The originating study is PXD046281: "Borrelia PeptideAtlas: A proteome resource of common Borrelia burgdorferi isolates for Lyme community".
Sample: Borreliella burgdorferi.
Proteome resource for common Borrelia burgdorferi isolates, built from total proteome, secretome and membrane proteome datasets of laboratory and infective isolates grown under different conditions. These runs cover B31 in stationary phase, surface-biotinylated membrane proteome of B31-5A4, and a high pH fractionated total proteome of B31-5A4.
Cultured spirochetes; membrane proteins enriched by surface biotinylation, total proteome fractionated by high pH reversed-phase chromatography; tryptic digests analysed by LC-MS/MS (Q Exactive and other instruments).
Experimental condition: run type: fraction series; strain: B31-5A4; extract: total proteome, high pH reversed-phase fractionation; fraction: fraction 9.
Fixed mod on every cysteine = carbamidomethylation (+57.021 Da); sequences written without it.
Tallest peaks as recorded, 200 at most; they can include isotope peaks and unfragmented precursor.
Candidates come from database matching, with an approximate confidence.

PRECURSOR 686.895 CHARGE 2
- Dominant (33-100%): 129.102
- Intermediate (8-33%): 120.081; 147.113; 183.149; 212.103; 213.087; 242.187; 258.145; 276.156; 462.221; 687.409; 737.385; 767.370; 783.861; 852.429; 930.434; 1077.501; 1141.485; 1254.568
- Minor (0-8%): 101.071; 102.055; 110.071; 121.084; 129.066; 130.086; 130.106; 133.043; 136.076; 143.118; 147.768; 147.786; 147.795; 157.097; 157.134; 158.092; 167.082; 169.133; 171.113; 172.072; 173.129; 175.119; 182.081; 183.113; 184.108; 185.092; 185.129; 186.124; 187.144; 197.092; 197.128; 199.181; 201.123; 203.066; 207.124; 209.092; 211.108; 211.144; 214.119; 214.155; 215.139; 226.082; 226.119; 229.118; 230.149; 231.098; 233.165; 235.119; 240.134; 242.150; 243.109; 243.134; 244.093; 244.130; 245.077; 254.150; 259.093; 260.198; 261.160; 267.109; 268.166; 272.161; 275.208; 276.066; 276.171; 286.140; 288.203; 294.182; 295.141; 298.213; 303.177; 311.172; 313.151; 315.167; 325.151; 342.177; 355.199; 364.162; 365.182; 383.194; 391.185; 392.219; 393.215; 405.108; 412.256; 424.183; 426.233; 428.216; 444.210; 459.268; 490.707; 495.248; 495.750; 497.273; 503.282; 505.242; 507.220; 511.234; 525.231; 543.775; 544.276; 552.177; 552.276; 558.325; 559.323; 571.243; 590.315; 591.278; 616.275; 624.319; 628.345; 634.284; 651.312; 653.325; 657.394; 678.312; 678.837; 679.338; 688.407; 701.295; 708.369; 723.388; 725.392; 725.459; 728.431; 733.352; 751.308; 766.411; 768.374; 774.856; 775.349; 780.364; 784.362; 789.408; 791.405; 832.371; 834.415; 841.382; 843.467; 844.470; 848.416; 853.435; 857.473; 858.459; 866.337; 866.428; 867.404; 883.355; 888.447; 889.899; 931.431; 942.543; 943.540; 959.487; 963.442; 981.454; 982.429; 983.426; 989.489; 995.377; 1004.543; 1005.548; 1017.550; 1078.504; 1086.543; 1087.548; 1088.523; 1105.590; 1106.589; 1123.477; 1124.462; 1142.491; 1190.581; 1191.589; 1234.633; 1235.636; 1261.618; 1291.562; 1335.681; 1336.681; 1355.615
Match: no peptide assigned
Observed mass: 1371.775 Da